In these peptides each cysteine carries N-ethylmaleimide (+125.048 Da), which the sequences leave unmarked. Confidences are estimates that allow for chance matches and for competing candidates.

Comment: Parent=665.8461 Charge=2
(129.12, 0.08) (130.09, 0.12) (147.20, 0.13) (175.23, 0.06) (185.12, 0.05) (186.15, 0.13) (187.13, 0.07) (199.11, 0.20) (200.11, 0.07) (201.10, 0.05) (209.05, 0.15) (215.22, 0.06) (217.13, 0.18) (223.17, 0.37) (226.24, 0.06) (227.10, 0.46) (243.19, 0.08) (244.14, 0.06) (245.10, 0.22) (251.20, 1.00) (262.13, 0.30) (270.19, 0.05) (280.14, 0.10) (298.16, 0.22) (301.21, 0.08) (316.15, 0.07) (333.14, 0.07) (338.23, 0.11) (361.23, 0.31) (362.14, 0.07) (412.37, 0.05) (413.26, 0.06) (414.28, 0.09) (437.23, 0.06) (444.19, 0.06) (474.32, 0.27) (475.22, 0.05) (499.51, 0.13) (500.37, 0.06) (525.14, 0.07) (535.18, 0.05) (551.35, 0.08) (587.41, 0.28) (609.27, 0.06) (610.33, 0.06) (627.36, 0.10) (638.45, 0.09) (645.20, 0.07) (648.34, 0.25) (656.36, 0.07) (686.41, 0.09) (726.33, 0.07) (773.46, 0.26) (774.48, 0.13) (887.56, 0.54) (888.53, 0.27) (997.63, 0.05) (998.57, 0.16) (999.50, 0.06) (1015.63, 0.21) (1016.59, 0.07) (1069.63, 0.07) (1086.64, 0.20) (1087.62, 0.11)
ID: [Acetyl]-DSAQNSVIIVDK
Confidence: strong, 85%
Mods: acetylation on the N-terminus
Formula: C56H95N15O22
Calculated mass: 1329.6776 Da
Precursor error: +0.0 ppm
Intensity explained: 58%
Bond coverage: 10 of 11
Precursor neutral mass: 1329.678 Da
Annotation: {"y1-H2O": 129.12, "a1 or y1-NH3": 130.09, "y1": 147.20, "a2": 217.13, "b2-H2O": 227.10, "b2": 245.10, "y2": 262.13, "b3-H2O": 298.16, "b3": 316.15, "y3": 361.23, "y3 13C": 362.14, "b4": 444.19, "y4": 474.32, "y4 13C": 475.22, "y9-H2O^2": 499.51, "y5": 587.41, "b6-H2O": 627.36, "b6": 645.20, "y6": 686.41, "b7-H2O": 726.33, "y7": 773.46, "y7 13C": 774.48, "y8": 887.56, "y8 13C": 888.53, "y9-H2O": 997.63, "y9-NH3": 998.57, "y9-NH3 13C": 999.50, "y9": 1015.63, "y9 13C": 1016.59, "y10": 1086.64, "y10 13C": 1087.62}

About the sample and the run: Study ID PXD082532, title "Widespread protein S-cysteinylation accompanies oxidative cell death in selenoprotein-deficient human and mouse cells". Species listed for the study: Homo sapiens and Mus musculus. Sample conditions: extract: in-gel tryptic digest. Peptides were generated by digestion with trypsin. The spectra come from Orbitrap Fusion Lumos, and fragmentation was by HCD. Fragment m/z values are accurate only to about 0.5.